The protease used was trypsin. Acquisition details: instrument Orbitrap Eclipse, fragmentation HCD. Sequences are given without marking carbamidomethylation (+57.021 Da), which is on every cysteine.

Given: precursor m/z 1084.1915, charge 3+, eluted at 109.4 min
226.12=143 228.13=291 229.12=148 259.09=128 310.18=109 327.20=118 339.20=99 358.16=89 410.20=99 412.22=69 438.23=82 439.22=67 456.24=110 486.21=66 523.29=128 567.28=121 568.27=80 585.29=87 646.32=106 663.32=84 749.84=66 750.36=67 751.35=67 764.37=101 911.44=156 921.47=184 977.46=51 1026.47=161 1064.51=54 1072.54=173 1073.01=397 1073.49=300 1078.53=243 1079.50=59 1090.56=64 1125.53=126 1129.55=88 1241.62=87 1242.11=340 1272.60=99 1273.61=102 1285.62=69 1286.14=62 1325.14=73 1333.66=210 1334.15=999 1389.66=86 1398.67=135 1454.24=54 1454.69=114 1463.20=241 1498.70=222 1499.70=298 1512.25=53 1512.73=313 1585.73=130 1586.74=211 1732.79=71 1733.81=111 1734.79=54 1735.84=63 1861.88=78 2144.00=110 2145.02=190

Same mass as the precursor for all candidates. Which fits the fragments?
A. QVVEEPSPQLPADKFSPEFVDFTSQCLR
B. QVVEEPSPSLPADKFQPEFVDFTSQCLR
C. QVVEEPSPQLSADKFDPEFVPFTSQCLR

A (QVVEEPSPQLPADKFSPEFVDFTSQCLR).

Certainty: 0.99
Assigned peaks: 228.13 [b2], 310.18 [b3-NH3], 327.20 [b3], 339.20 [PQL internal], 358.16 [VEE internal], 410.20 [PSPQ internal], 412.22 [PADK internal], 438.23 [b4-H2O], 439.22 [b4-NH3], 456.24 [b4], 523.29 [PSPQL internal], 567.28 [b5-H2O], 568.27 [b5-NH3], 585.29 [b5], 646.32 [PADKFS internal], 663.32 [y5], 749.84 [y12 2+], 751.35 [b7-H2O], 764.37 [y6], 911.44 [y7], 977.46 [b9-NH3], 1026.47 [y8], 1078.53 [precursor-NH3 3+], 1090.56 [b10-NH3], 1125.53 [y9], 1241.62 [y21 2+], 1272.60 [y10], 1273.61 [y10 M+1], 1285.62 [b23-H2O 2+], 1325.14 [y23-NH3 2+], 1333.66 [y23 2+], 1389.66 [y24-NH3 2+], 1498.70 [y12], 1499.70 [y12 M+1], 1512.25 [y26 2+], 1585.73 [y13], 1586.74 [y13 M+1], 1732.79 [y14], 1735.84 [b16-NH3], 2144.00 [y18], 2145.02 [y18 M+1]